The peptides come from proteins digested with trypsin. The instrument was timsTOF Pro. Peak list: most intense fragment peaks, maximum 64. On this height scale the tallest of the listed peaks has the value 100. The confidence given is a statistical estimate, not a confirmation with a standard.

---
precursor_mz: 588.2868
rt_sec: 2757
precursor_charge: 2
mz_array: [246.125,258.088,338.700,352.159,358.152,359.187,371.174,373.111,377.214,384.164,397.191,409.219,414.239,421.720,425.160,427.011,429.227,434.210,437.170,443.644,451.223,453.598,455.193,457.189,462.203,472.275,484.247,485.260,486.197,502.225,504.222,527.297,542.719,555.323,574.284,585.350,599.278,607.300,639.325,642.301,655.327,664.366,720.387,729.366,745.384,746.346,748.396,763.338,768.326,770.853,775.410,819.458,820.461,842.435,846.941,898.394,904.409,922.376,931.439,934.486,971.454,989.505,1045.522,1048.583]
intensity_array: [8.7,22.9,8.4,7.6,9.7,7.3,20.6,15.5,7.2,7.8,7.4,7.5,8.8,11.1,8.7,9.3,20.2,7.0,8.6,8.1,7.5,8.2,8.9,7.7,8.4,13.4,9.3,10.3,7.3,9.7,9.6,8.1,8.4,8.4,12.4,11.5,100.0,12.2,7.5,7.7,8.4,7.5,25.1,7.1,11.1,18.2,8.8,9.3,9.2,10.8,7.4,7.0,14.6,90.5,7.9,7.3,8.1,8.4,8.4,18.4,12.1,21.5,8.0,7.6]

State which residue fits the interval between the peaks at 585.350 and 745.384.
The residue matching the gap of 160.034 is cysteine (C) with carbamidomethylation, residue mass 160.031.

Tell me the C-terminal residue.
K (lysine).

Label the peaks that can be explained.
- y3 +DPK, 359.187
- y4 +L, 472.275
- y5 +L, 585.350
- y6 +C(cam), 745.384
- y7 +P, 842.435
- y7^2+, 421.720
- y8 +F, 989.505
- internal-PC(cam)L, 371.174
- internal-C(cam)LLD, 502.225
- internal-PC(cam)LLD, 599.278

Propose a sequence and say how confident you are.
1) ADFPC(cam)LLDPK (99%)